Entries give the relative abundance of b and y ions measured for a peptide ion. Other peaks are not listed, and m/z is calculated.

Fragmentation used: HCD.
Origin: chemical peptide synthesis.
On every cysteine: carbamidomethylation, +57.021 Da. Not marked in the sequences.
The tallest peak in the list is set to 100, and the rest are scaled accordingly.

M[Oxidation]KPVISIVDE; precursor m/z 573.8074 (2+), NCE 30
148.060 34 y1
263.087 100 y2
276.138 12 b2
336.691 7 b6²⁺
362.156 19 y3
393.233 8 b7²⁺
442.767 3 b8²⁺
472.259 7 b4
475.240 2 y4
500.281 3 b9²⁺
562.272 2 y5
585.343 17 b5
672.375 38 b6
785.459 54 b7
871.477 2 y8
884.527 23 b8
999.554 7 b9

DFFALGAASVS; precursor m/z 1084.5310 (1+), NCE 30
205.118 3 y2
263.103 27 b2
410.171 96 b3
481.208 100 b4
594.292 30 b5
651.314 36 b6
722.351 53 b7
793.388 15 b8

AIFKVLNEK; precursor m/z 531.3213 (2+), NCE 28
147.113 24 y1
185.128 38 b2
332.197 5 b3
365.727 10 y6²⁺
390.198 10 y3
439.261 100 y7²⁺
495.803 14 y8²⁺
503.282 29 y4
559.360 10 b5
602.351 52 y5
730.446 43 y6
877.514 90 y7
915.530 5 b8

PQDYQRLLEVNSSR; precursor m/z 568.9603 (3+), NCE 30
175.119 7 y1
226.119 18 b2
341.146 6 b3
394.688 4 b6²⁺
451.230 4 b7²⁺
463.226 7 y4
507.772 1 b8²⁺
537.307 4 y9²⁺
562.294 9 y5
572.293 4 b9²⁺
601.336 6 y10²⁺
682.868 39 y11²⁺
691.337 12 y6
740.381 100 y12²⁺
804.421 93 y7
917.505 7 y8
1073.606 3 y9

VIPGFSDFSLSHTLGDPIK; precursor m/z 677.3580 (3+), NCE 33
147.113 33 y1
213.160 24 b2
260.197 8 y2
357.250 100 y3
440.748 6 y8²⁺
472.277 3 y4
484.264 5 y9²⁺
529.298 12 y5
540.806 2 y10²⁺
584.322 4 y11²⁺
642.382 12 y6
657.856 11 y12²⁺
715.370 7 y13²⁺
743.430 22 y7
758.886 19 y14²⁺
832.420 12 y15²⁺
860.931 31 y16²⁺
880.489 15 y8
909.457 34 y17²⁺
967.521 21 y9
1080.605 7 y10
1167.637 12 y11
1314.705 5 y12
1429.732 3 y13
1516.764 2 y14

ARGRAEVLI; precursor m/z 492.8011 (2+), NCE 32
132.102 52 y1
221.138 10 b4²⁺
228.146 10 b2
245.186 38 y2
256.656 5 b5²⁺
321.178 100 b6²⁺
370.712 43 b7²⁺
427.254 62 b8²⁺
457.283 5 y8²⁺
740.416 10 b7
757.457 33 y7

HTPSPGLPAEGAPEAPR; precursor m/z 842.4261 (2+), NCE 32
239.114 100 b2
272.172 4 y2
343.209 12 y3
423.199 5 b4
497.751 9 y10²⁺
569.304 9 y5
631.330 33 y13²⁺
674.846 5 y14²⁺
690.357 2 b7
697.363 14 y7
723.373 22 y15²⁺
773.897 8 y16²⁺
826.405 4 y8
897.442 4 y9
994.495 69 y10
1107.579 4 y11
1164.601 4 y12
1261.654 23 y13
1348.686 6 y14
1445.738 74 y15
1546.786 1 y16